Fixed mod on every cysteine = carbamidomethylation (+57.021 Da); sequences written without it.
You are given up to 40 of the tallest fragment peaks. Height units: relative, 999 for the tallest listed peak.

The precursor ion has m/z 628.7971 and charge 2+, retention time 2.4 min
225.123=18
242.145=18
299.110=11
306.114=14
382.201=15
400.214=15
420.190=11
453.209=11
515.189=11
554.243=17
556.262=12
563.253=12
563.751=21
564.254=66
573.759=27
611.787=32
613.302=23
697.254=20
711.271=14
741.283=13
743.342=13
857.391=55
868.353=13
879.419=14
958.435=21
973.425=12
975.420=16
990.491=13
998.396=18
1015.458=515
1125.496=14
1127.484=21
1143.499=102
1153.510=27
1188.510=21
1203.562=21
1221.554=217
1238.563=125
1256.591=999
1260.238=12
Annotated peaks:
743.342	y(6)
857.391	y(7)
958.435	y(8)
1015.458	y(9)
1143.499	y(10)
242.145	b(2)
400.214	b(4)
973.425	b(9)
420.190	y(7)-H2O++
1125.496	y(10)-H2O
563.253	y(10)-H2O++
563.751	y(10)-NH3++
225.123	b(2)-NH3
382.201	b(4)-H2O
1256.591	precursor
Best match: LQGTNMEQAHK, probability 99%
Elemental formula: C51H85N17O18S; Precursor error: -14.5 ppm; Matched intensity: 70%; Backbone bonds with an ion: 6 of 10; Source protein: Succinate--CoA ligase [ADP-forming] subunit beta, mitochondrial (PDIGIT_LOCUS13543, A0A9W4UTC5); Protein's organism: Periconia digitata; Neutral mass: 1255.580 Da

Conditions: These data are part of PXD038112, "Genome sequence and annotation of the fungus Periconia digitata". The sample comes from Periconia digitata. For digestion, trypsin was used. Source instrument: timsTOF Pro.